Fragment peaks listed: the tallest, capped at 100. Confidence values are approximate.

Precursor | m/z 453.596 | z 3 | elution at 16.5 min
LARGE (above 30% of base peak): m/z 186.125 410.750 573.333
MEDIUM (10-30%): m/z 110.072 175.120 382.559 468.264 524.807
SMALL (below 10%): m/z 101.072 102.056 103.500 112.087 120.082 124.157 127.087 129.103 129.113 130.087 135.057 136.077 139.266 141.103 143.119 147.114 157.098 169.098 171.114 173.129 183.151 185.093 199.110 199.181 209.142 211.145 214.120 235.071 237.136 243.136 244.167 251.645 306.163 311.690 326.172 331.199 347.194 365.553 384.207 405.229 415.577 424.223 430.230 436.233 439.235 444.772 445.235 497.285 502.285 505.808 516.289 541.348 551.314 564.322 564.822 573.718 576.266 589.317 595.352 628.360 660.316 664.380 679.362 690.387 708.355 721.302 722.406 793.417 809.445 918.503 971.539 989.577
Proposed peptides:
- NVPLDLRPHAAR, probability 99%
Matched intensity: 63%
Backbone bonds with an ion: 6 of 11
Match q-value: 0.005
Observed mass: 1357.766 Da
Order not fixed by the main ion series: N1-V2, L6-R7, P8-A11
What each peak is:
175.12: y1
551.31: y5
410.75: y7 2+
468.26: y8 2+
524.81: y9 2+
573.33: y10 2+
382.56: y10 3+
214.12: b2
690.39: y6-NH3
918.50: y8-NH3
516.29: y9-NH3 2+
564.32: y10-H2O 2+
564.82: y10-NH3 2+
186.13: a2
183.15: internal PL-CO
211.15: internal PL
326.17: internal PLD
110.07: immonium H
112.09: immonium R-NH3
129.11: immonium R

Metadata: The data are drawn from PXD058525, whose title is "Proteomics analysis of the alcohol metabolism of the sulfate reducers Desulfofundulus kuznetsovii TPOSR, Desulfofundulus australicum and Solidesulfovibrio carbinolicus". Protease: trypsin. Precursors were fragmented using HCD; instrument: Orbitrap Exploris 480.